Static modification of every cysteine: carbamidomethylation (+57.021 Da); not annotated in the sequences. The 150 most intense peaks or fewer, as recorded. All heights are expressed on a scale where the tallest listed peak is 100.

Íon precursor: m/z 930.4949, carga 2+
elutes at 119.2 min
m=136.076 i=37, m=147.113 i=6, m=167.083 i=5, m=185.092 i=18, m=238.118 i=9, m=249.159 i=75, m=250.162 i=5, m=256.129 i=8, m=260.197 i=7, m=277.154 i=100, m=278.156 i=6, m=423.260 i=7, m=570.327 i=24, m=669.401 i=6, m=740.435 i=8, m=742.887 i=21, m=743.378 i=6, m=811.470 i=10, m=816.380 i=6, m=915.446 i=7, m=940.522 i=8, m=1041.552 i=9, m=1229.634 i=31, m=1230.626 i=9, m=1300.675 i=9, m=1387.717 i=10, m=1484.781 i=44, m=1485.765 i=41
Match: YLVPSASTTEAAVFYLK
Confidence: near certain, 99%
Modifications: none; Precursor mass error: +1.9 ppm; Share of listed intensity explained: 89%; Bonds covered: 14 of 16; Measured neutral mass: 1858.975 Da; Residues the ladder does not order: Y1-L2, S7-T8
Matched peaks: 147.113: y(1); 260.197: y(2); 423.260: y(3); 570.327: y(4); 669.401: y(5); 740.435: y(6); 811.470: y(7); 940.522: y(8); 1041.552: y(9); 1229.634: y(11); 1300.675: y(12); 1387.717: y(13); 1484.781: y(14); 742.887: y(14)^2; 277.154: b(2); 249.159: a(2); 167.083: int. PS-H2O; 185.092: int. PS; 238.118: int. PSA-H2O; 256.129: int. PSA; 136.076: imm Y; 250.162: a(2)+i; 278.156: b(2)+i; 1230.626: y(11)+i

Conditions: The sample analysed here came from Chlamydomonas reinhardtii. Recorded for this sample: material: soluble secretome of mating gametes; extract: SDS-PAGE gel slice, tryptic digest. The protein sample was treated with trypsin for digestion. Mass spectrometer used: Orbitrap Fusion.